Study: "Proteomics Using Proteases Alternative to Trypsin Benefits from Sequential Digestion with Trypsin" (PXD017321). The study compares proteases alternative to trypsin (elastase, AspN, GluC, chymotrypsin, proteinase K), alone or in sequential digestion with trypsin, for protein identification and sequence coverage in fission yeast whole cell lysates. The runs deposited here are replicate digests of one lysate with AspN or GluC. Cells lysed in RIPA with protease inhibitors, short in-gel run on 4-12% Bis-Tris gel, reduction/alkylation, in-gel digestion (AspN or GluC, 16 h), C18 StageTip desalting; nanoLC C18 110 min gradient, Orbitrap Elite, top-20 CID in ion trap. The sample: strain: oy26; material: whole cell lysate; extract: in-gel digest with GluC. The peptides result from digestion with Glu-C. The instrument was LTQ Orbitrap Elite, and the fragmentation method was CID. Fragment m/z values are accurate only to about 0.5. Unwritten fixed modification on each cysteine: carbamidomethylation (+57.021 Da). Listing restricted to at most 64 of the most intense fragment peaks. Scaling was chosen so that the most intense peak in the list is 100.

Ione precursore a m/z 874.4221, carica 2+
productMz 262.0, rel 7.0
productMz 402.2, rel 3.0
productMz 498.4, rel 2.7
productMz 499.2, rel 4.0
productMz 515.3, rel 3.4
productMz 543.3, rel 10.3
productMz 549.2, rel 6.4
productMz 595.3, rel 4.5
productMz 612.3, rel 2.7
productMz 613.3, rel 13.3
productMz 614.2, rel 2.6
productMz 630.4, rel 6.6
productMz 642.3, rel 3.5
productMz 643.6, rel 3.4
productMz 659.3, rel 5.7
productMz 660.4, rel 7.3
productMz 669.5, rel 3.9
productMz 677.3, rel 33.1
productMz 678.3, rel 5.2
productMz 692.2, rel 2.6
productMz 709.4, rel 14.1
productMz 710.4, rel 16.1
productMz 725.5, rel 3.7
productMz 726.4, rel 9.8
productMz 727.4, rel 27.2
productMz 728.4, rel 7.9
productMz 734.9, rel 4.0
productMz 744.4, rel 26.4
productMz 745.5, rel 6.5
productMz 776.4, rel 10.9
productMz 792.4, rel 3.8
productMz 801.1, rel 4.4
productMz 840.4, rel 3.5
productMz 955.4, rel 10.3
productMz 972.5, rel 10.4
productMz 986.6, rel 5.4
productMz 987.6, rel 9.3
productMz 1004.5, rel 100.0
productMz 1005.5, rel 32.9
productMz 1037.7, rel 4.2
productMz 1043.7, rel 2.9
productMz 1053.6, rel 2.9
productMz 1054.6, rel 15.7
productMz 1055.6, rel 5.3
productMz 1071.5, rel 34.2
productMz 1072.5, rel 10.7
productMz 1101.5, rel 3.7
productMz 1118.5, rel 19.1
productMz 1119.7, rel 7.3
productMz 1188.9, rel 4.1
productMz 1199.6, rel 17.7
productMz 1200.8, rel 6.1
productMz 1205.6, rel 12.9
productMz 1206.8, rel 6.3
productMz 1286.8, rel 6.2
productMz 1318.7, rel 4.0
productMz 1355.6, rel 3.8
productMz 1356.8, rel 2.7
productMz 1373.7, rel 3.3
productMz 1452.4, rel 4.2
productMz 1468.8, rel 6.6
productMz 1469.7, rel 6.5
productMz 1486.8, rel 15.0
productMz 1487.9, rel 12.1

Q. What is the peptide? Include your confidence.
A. LANMLSNPMVQSSINE
ID confidence: 99%
Also possible: none

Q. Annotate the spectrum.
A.
y2+: 262.0
a4+: 402.2
a5+: 515.3
b5+: 543.3
y5+: 549.2
b6-H2O+: 612.3
b6-NH3+: 613.3
b6-NH3+ 13C: 614.2
b6+: 630.4
y6-H2O+: 659.3
y6-NH3+: 660.4
y6+: 677.3
y6+ 13C: 678.3
b7-H2O+: 726.4
b7-NH3+: 727.4
b7-NH3+ 13C: 728.4
b7+: 744.4
b7+ 13C: 745.5
y7+: 776.4
b9-NH3+: 955.4
b9+: 972.5
y9-H2O+: 986.6
y9-NH3+: 987.6
y9+: 1004.5
y9+ 13C: 1005.5
b10-H2O+: 1053.6
b10-NH3+: 1054.6
b10-NH3+ 13C: 1055.6
b10+: 1071.5
b10+ 13C: 1072.5
y10-NH3+: 1101.5
y10+: 1118.5
y10+ 13C: 1119.7
b11+: 1199.6
b11+ 13C: 1200.8
y11+: 1205.6
b12+: 1286.8
y12+: 1318.7
b13-H2O+: 1355.6
b13+: 1373.7
b14-H2O+: 1468.8
b14+: 1486.8
b14+ 13C: 1487.9

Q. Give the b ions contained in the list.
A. b5, b6, b7, b9, b10, b11, b12, b13 and b14.